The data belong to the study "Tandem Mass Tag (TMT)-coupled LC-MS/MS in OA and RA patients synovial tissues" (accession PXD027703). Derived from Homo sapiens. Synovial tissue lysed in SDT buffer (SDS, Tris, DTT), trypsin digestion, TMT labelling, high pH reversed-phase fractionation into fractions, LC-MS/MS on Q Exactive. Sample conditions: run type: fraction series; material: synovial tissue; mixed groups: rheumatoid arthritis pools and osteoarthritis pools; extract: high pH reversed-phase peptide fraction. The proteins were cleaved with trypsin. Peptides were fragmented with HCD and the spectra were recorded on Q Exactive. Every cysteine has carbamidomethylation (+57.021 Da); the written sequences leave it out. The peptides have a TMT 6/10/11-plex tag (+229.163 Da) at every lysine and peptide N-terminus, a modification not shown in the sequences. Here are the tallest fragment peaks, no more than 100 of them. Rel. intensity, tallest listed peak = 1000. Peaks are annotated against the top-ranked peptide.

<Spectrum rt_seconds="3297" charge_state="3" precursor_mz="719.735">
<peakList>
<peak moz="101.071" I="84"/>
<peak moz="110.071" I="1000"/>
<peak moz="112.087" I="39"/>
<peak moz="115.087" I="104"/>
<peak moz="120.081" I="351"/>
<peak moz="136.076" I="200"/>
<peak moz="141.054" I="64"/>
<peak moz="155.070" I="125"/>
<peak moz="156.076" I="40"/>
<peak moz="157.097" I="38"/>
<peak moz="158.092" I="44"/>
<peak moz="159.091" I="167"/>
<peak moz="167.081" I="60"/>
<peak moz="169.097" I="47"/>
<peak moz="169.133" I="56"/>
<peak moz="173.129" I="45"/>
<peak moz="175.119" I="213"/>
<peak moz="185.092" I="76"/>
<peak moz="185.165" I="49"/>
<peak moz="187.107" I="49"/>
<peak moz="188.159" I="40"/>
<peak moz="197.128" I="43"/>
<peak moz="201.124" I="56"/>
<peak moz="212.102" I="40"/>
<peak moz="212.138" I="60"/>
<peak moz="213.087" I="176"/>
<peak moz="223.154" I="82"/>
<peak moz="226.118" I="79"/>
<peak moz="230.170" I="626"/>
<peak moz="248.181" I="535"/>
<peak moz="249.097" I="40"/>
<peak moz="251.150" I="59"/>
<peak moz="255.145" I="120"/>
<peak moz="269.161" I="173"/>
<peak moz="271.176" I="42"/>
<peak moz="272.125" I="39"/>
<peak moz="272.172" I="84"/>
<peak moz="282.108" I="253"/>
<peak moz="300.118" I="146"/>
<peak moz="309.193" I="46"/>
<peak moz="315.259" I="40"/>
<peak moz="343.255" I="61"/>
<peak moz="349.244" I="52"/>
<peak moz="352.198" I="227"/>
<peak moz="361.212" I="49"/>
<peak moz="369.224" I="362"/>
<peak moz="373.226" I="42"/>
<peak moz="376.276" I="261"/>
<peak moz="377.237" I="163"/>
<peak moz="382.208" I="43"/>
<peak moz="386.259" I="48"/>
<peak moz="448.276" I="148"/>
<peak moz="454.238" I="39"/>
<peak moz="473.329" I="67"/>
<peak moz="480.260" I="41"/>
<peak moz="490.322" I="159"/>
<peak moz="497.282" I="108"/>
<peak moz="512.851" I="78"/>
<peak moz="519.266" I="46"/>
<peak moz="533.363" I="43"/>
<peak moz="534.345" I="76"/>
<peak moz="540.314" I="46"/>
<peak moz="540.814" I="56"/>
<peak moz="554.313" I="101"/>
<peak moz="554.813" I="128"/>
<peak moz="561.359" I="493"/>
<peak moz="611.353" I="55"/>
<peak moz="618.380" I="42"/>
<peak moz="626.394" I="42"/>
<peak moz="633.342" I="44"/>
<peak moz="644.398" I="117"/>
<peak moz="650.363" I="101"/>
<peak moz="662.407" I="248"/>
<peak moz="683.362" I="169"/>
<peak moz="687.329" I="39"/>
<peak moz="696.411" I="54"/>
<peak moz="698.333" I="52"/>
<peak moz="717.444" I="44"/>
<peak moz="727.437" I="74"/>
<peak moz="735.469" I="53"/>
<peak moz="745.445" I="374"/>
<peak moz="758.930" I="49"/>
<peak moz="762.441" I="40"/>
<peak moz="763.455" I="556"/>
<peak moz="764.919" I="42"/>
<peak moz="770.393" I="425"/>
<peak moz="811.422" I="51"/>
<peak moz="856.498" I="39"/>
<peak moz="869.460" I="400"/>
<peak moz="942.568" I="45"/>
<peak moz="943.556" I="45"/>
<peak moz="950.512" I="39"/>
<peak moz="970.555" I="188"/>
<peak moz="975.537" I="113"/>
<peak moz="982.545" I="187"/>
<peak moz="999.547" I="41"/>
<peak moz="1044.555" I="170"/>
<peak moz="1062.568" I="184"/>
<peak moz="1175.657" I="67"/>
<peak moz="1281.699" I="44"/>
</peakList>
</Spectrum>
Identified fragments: 101.071 = imm Q, 112.087 = imm R-NH3, 120.081 = imm F, 158.092 = y_1-NH3, 159.091 = imm W, 169.097 = internal VS-H2O, 173.129 = internal SL-CO, 175.119 = y_1, 185.092 = internal PN[+0.9840]-CO, 187.107 = internal VS, 201.124 = internal SL, 213.087 = internal PN[+0.9840], 226.118 = internal QP, 230.170 = cleaved tag, 255.145 = y_2-NH3, 272.172 = y_2, 282.108 = internal PN[+0.9840]S-H2O, 300.118 = internal PN[+0.9840]S, 349.244 = a_1, 352.198 = y_3-NH3, 369.224 = y_3, 377.237 = b_1, 480.260 = y_4-NH3, 490.322 = b_2, 497.282 = y_4, 533.363 = a_3, 561.359 = b_3, 644.398 = b_4-H2O, 662.407 = b_4, 683.362 = y_5, 745.445 = b_5-H2O, 763.455 = b_5, 770.393 = y_6, 869.460 = y_7, 975.537 = b_7, 982.545 = y_8, 1044.555 = b_8-H2O, 1062.568 = b_8, 1175.657 = b_9
Best hit: FLATTPN[+0.9840]SLLVSWQPPR
P(correct): 98%
Backbone bonds with an ion: 15 of 16; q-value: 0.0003; Protein: Fibronectin (FN1, P02751); Position in protein: 2002-2018; Measured neutral mass: 2156.183 Da; Stretches of unproven order: P6-N7